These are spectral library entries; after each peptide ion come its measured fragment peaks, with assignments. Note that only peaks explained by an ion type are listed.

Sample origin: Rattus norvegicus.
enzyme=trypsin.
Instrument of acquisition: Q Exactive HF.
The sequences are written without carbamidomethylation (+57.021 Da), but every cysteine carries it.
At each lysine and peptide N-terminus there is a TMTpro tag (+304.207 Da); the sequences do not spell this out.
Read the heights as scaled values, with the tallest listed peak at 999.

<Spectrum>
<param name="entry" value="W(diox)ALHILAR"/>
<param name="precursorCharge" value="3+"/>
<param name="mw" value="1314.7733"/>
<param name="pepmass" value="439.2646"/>
<mz_array>793.504 722.467 707.405 679.410 609.383 594.320 566.325 523.283 472.324 359.240 342.213 305.214 305.195 251.150 246.156 229.129 223.155 175.119 159.092 158.092 110.071</mz_array>
<intensity_array>162 141 261 100 349 407 137 350 489 281 49 204 117 109 74 81 137 324 663 84 999</intensity_array>
<assignment>"y7" "y6" "b3" "a3" "y5" "b2" "a2" "b1" "y4" "y3" "y3-NH3" "whole tag" "y5 2+" "internal LH" "y2" "y2-NH3" "internal LH-CO" "y1" "Imm-W" "y1-NH3" "Imm-H"</assignment>
</Spectrum>
How sure: highly likely

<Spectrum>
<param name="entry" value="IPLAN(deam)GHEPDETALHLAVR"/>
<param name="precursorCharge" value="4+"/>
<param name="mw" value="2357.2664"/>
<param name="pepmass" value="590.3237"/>
<mz_array>1940.981 1763.913 1730.844 1659.807 1650.828 1632.817 1579.792 1561.781 1487.759 1478.744 1349.699 1221.658 1137.622 1124.606 1109.627 1009.579 1008.579 980.585 880.536 871.520 814.499 779.488 708.451 699.472 628.435 600.440 595.367 515.351 514.214 458.308 439.157 418.298 390.303 345.224 342.129 324.131 310.115 305.214 274.187 267.109 251.150 223.155 213.087 195.087 175.119 110.071</mz_array>
<intensity_array>67 49 68 119 112 101 86 191 64 117 92 767 274 113 65 159 152 94 130 180 81 172 265 117 222 37 701 89 40 404 102 999 126 200 54 55 93 84 36 64 67 39 59 68 157 752</intensity_array>
<assignment>"y18" "b14" "y16" "y15" "b13" "b13-H2O" "b12" "b12-H2O" "y13" "b11" "b10" "y11" "b8" "y10" "a8" "y9" "b7" "a7" "y8" "b6" "b5" "y7" "y6" "b4" "b3" "a3" "y5" "b2" "internal PDETA" "y4" "internal N(deam)GHE" "b1" "a1" "y3" "internal EPD" "internal GHE" "internal N(deam)GH" "whole tag" "y2" "internal HE" "internal LH" "internal LH-CO" "internal PD" "internal GH" "y1" "Imm-H"</assignment>
</Spectrum>
How sure: almost certain